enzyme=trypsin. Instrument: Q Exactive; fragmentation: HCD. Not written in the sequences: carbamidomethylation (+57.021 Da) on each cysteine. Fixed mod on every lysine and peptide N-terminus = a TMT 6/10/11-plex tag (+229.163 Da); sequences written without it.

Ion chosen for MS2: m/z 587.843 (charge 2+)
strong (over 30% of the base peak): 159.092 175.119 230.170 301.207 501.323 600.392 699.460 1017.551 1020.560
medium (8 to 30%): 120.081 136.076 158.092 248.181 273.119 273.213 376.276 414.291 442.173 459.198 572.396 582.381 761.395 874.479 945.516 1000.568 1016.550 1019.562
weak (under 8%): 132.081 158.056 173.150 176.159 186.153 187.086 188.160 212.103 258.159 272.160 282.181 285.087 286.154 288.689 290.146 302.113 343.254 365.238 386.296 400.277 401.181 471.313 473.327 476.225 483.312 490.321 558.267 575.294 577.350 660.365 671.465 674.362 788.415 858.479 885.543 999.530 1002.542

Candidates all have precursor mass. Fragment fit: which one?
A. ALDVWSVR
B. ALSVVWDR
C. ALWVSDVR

Best fit: B

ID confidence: 0.99
Fragment matches: [(175.119, "y1"), (290.146, "y2"), (476.225, "y3"), (575.294, "y4"), (674.362, "y5"), (761.395, "y6"), (874.479, "y7"), (301.207, "b1"), (414.291, "b2"), (501.323, "b3"), (600.392, "b4"), (699.460, "b5"), (885.543, "b6"), (1000.568, "b7"), (158.092, "y1-NH3"), (273.119, "y2-NH3"), (459.198, "y3-NH3"), (558.267, "y4-NH3"), (483.312, "b3-H2O"), (582.381, "b4-H2O"), (273.213, "a1"), (386.296, "a2"), (473.327, "a3"), (572.396, "a4"), (671.465, "a5"), (258.159, "VW-CO internal"), (286.154, "VW internal"), (302.113, "WD internal"), (401.181, "VWD internal"), (159.092, "imm. W"), (230.170, "tag ion")]